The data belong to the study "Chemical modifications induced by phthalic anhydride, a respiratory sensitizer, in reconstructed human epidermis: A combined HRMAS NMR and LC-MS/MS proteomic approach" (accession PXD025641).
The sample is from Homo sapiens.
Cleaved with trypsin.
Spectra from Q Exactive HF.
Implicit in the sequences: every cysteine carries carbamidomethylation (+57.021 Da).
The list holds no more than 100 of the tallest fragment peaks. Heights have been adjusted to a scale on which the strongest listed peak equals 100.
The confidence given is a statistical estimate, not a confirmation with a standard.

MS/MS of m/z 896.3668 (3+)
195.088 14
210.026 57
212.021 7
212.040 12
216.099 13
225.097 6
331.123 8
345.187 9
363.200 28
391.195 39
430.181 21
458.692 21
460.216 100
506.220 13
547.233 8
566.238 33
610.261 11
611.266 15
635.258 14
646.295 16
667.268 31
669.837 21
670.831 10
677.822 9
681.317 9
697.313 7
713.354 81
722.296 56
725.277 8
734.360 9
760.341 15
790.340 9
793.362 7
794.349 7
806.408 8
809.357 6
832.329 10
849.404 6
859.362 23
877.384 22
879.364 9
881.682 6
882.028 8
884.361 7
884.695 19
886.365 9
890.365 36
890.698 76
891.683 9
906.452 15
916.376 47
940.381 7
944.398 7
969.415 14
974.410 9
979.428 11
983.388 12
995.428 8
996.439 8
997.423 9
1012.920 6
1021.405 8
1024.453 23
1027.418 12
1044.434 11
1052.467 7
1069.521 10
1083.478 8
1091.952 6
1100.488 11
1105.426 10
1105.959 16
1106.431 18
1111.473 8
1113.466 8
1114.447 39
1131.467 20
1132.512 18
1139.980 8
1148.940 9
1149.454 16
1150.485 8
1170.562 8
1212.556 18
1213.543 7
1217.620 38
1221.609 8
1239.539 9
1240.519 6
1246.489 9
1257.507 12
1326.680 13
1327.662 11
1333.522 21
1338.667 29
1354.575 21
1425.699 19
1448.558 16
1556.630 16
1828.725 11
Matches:
#1 TSRN[Deamidated]WGSSFSQDSDSQGHSEDSER (0.99)
Modified residues: deamidation on N4; Calculated mass: 2686.0764 Da; Backbone bonds with an ion: 18 of 23; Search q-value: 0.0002; Protein match: Filaggrin (FLG, P20930); Protein's organism: Homo sapiens; Residues the ladder does not order: T1-R3, G6-S7, S22-R24
Fragment assignments:
195.088: int GH
216.099: int SQ
225.097: int HS
331.123: int SQD
345.187: b3
391.195: y3
430.181: y7^2
458.692: y8^2
460.216: b4
506.220: y4
547.233: b10-18^2
566.238: y10^2
611.266: b11-18^2
635.258: y5
646.295: b5
667.268: y12^2
722.296: y6
790.340: b7
832.329: y15^2
859.362: y7
877.384: b8
886.365: b16^2
890.365: prec-18^3
890.698: prec-17^3
916.376: y8
940.381: y17-18^2
974.410: b18-18^2
983.388: b18^2
1021.405: y19^2
1024.453: b9
1027.418: y9-17
1044.434: y9
1105.426: y20-18^2
1111.473: b10
1113.466: y10-18
1114.447: y20^2
1131.467: y10
1148.940: b21^2
1239.539: b11
1246.489: y11
1333.522: y12
1354.575: b12
1448.558: y13
1556.630: b14
1828.725: b17